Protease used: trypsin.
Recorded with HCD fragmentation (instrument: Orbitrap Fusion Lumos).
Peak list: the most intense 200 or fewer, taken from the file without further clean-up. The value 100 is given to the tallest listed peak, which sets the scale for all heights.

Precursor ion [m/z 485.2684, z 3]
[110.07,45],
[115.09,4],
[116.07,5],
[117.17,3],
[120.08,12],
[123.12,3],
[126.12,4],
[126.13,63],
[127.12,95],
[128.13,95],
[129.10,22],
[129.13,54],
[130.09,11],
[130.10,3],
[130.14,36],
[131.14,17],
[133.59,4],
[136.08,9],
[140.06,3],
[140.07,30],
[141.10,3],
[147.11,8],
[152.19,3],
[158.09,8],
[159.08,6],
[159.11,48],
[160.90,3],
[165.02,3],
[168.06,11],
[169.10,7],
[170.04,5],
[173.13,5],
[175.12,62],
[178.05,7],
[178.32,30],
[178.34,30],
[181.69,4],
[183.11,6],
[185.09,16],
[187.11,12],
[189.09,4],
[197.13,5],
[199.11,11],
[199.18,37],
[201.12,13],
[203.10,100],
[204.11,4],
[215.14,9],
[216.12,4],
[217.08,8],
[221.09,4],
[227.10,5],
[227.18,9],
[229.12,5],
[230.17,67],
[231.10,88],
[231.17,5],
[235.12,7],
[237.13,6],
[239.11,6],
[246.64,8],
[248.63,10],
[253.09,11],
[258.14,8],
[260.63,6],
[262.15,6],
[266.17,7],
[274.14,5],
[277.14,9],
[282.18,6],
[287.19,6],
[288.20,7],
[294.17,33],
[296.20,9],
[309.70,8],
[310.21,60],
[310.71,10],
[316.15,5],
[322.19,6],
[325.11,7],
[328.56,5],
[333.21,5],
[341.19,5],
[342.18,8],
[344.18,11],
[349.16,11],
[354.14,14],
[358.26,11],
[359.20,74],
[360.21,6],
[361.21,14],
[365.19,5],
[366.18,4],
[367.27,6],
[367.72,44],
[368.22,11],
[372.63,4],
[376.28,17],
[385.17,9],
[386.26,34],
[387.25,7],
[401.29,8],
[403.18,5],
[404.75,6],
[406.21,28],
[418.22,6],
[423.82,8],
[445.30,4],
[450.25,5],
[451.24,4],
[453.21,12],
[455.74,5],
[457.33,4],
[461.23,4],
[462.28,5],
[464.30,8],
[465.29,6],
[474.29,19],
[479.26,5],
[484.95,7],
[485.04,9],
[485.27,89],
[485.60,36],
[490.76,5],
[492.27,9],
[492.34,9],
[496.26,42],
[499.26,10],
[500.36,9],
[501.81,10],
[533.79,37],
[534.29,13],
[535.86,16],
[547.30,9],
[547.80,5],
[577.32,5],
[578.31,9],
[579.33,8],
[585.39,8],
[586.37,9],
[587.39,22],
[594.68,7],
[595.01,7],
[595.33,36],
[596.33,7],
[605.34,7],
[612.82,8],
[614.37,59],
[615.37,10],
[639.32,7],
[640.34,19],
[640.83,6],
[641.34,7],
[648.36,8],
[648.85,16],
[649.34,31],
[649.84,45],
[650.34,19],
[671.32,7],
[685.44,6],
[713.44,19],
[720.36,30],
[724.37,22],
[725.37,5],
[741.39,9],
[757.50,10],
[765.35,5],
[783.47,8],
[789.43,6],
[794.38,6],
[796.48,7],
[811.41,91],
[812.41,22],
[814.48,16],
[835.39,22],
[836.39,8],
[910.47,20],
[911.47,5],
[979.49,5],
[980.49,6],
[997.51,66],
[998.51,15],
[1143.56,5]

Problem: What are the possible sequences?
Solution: (+229.16)-MIMDDSK(+229.16)R, high

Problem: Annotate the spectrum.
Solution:
175.12  y1+
310.21  y3++
367.72  y4++
980.49  y6+
490.76  y6++
547.30  y7++
361.21  b1+
474.29  b2+
605.34  b3+
720.36  b4+
835.39  b5+
640.34  b7++
158.09  y1-NH3+
359.20  y4-NH3++
333.21  a1+
479.26  precursor-H2O+++
485.27  precursor+++
230.17  tag ion
126.12  reporter ion
126.13  reporter ion
127.12  reporter ion
128.13  reporter ion
129.13  reporter ion
130.14  reporter ion
131.14  reporter ion
231.17  tag ion isotope
310.71  y3++ isotope
368.22  y4++ isotope
485.60  precursor+++ isotope
547.80  y7++ isotope
836.39  b5+ isotope

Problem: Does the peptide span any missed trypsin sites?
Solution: missed=1; after K7.

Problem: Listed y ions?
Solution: y1, y3, y4, y6 and y7.

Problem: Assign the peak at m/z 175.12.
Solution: The signal at m/z 175.12 corresponds to y1+, namely the last residue (R), charge 1+.